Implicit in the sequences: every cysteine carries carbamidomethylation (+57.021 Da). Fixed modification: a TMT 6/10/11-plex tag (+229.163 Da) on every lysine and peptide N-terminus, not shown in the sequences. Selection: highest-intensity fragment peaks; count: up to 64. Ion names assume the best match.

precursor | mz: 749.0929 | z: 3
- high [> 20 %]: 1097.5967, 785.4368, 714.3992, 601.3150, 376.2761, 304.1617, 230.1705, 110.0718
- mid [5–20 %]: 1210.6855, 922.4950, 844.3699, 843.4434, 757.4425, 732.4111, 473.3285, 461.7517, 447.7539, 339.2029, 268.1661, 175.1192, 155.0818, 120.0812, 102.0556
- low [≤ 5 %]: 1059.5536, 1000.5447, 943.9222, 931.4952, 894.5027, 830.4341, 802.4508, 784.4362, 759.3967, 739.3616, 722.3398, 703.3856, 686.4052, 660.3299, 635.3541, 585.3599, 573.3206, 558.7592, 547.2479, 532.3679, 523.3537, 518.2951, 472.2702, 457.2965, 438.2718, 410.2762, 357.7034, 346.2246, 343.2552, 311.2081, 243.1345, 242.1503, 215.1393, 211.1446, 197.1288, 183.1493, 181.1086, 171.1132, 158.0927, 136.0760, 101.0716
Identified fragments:
175.1192  y1
304.1617  y2
547.2479  y5
660.3299  y6
759.3967  y7
830.4341  y8
1000.5447  y10
1097.5967  y11
1210.6855  y12
472.2702  b3
601.3150  b4
714.3992  b5
785.4368  b6
922.4950  b7
461.7517  b7²⁺
518.2951  b8²⁺
158.0927  y1-NH3
573.3206  a4
686.4052  a5
757.4425  a6
894.5027  a7
155.0818  internal PG
171.1132  internal GL
183.1493  internal LP-CO
211.1446  internal LP
215.1393  internal EL-CO
242.1503  internal GLA
243.1345  internal EL
268.1661  internal LPG
339.2029  internal PGLA
438.2718  internal PGLAV
102.0556  E immonium
110.0718  H immonium
230.1705  intact tag
Top candidate: GNAELAHILPGLAVLGADER
Conf.: very strong, 99%
Mods: only the fixed ones
Molecular formula: C96[13C]4H166N27[15N]O30
Calculated mass: 2244.2429 Da
Precursor error: +6.2 ppm
Explained intensity: 76%
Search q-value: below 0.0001
Protein: Hydroxyacylglutathione hydrolase-like protein (Haghl, Q9DB32)
Protein positions: 62-81
Organism: Mus musculus
Observed mass: 2244.257 Da
Residues whose order the peaks leave open: G1-A3, G11-L12, G16-D18

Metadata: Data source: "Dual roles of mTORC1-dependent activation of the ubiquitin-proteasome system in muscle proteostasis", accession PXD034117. This sample is of Mus musculus origin. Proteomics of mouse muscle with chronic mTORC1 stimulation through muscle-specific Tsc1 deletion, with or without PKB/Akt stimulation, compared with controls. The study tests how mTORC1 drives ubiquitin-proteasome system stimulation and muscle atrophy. Recorded for this sample: material: skeletal muscle. Proteins were digested with trypsin. Instrument = Q Exactive HF.